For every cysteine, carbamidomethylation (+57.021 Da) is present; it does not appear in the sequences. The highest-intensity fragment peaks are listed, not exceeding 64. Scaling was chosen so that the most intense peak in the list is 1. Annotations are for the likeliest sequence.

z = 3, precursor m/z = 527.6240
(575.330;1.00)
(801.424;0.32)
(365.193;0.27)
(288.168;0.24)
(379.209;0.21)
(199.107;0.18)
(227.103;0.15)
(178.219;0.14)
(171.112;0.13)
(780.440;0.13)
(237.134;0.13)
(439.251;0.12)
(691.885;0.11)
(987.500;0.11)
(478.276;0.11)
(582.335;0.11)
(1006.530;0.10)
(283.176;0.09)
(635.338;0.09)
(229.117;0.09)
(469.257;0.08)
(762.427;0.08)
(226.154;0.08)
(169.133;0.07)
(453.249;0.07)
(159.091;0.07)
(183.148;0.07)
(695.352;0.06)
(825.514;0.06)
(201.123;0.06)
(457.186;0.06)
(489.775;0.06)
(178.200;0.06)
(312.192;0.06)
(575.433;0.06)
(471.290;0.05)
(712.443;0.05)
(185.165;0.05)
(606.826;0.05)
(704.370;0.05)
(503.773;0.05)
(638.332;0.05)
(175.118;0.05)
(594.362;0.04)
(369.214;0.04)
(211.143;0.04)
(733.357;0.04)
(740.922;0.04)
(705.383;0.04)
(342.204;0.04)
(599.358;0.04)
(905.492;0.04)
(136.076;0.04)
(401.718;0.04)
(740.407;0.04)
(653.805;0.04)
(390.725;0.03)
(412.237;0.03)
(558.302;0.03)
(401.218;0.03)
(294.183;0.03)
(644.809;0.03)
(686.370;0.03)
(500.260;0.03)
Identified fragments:
175.118 y1
379.209 y3
478.276 y4
575.330 y5
288.168 y5^2
704.370 y6
801.424 y7
401.218 y7^2
987.500 y8
558.302 y9^2
606.826 y10^2
635.338 y11^2
691.885 y12^2
740.407 y13^2
199.107 b2
312.192 b3
369.214 b4
594.362 b6
780.440 b7
390.725 b7^2
439.251 b8^2
1006.530 b9
503.773 b9^2
686.370 y6-H2O
294.183 b3-H2O
762.427 b7-H2O
695.352 b13-NH3^2
171.112 a2
183.148 int PL-CO
211.143 int PL
226.154 int PK
227.103 int PE
283.176 int GPK
469.257 int GPKW
638.332 int PKWPE
159.091 Imm-W
Best match: TPLGPKWPEPVFGR
Confidence: 0.99
Mods: none
Bond coverage: 12 of 13
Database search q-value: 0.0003
Order taken from the database: F12-G13

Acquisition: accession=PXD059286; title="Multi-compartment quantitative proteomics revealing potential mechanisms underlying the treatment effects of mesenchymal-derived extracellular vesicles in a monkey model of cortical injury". This one is from Macaca mulatta. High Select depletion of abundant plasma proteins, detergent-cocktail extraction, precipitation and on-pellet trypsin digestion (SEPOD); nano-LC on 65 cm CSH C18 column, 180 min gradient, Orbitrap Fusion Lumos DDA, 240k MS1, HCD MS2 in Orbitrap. Experimental condition: material: depleted plasma; health: cortical injury of primary motor cortex; time: 14 days after injury (before second infusion). Cleaved with trypsin. Acquisition details: instrument Orbitrap Fusion Lumos, fragmentation HCD.